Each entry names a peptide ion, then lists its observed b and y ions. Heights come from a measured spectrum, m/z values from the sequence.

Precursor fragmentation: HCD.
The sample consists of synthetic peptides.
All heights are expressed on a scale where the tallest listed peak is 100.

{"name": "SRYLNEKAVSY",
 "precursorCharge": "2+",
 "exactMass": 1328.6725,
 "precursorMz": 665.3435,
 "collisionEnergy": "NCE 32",
 "peaks": [[182.08,17,"y1"],[244.14,6,"b2"],[269.11,37,"y2"],[368.18,4,"y3"],[382.19,2,"b6^2+"],[407.20,4,"b3"],[446.24,10,"b7^2+"],[481.76,100,"b8^2+"],[520.29,16,"b4"],[531.29,38,"b9^2+"],[567.31,3,"y5"],[574.81,13,"b10^2+"],[634.33,21,"b5"],[763.37,54,"b6"],[810.40,1,"y7"],[891.47,42,"b7"],[962.51,23,"b8"],[1061.57,8,"b9"]]}

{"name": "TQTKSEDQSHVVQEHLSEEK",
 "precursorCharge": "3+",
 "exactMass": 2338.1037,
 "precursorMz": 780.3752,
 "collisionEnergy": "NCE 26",
 "peaks": [[230.11,67,"b2"],[571.76,33,"b10^2+"],[621.29,67,"b11^2+"],[775.38,33,"y13^2+"],[940.93,67,"y16^2+"],[1055.51,100,"y18^2+"],[1098.54,33,"y9"]]}

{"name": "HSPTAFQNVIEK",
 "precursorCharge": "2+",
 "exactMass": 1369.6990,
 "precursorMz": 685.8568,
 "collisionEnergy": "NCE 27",
 "peaks": [[147.11,6,"y1"],[225.10,100,"b2"],[276.16,8,"y2"],[389.24,6,"y3"],[423.20,1,"b4"],[442.21,3,"b8^2+"],[488.31,1,"y4"],[491.74,4,"b9^2+"],[494.24,2,"b5"],[573.81,9,"y10^2+"],[602.35,4,"y5"],[617.33,10,"y11^2+"],[641.30,2,"b6"],[730.41,3,"y6"],[769.36,2,"b7"],[877.48,6,"y7"],[883.41,4,"b8"],[948.51,4,"y8"],[982.47,7,"b9"],[1049.56,3,"y9"],[1095.56,5,"b10"],[1146.62,81,"y10"],[1224.60,4,"b11"],[1233.65,13,"y11"]]}

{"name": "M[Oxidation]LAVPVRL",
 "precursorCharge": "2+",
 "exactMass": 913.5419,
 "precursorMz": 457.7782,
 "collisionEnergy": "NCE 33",
 "peaks": [[242.67,6,"y4^2+"],[261.13,41,"b2"],[288.20,3,"y2"],[332.16,34,"b3"],[387.27,2,"y3"],[431.23,1,"b4"],[484.32,83,"y4"],[583.39,41,"y5"],[654.43,100,"y6"],[767.51,15,"y7"]]}

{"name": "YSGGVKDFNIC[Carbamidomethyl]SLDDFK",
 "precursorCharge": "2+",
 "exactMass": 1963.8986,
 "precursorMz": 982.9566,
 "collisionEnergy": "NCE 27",
 "peaks": [[147.11,39,"y1"],[294.18,100,"y2"],[365.15,29,"b4"],[409.21,31,"y3"],[524.24,27,"y4"],[707.34,28,"b7"],[724.35,26,"y6"],[751.35,34,"y12^2+"],[800.89,21,"y13^2+"],[854.40,18,"b8"],[857.91,60,"y15^2+"],[884.38,32,"y7"],[901.42,48,"y16^2+"],[997.47,23,"y8"],[1081.53,37,"b10"],[1111.51,28,"y9"],[1241.56,31,"b11"],[1258.58,53,"y10"],[1373.60,76,"y11"],[1501.70,61,"y12"],[1556.70,45,"b14"],[1671.73,84,"b15"]]}

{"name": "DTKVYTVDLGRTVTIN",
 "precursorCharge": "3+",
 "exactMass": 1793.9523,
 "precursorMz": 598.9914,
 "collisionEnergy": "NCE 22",
 "peaks": [[133.06,100,"y1"],[217.08,2,"b2"],[246.14,16,"y2"],[345.18,2,"b3"],[347.19,9,"y3"],[437.26,3,"y8^2+"],[444.25,5,"b4"],[461.73,6,"b8^2+"],[494.77,2,"y9^2+"],[518.27,2,"b9^2+"],[607.31,3,"b5"],[624.83,3,"b11^2+"],[675.36,7,"b12^2+"],[703.41,1,"y6"],[708.36,7,"b6"],[724.89,32,"b13^2+"],[725.90,4,"y13^2+"],[760.43,13,"y7"],[775.41,79,"b14^2+"],[807.42,4,"b7"],[831.96,61,"b15^2+"],[873.52,3,"y8"],[922.45,10,"b8"],[988.54,5,"y9"]]}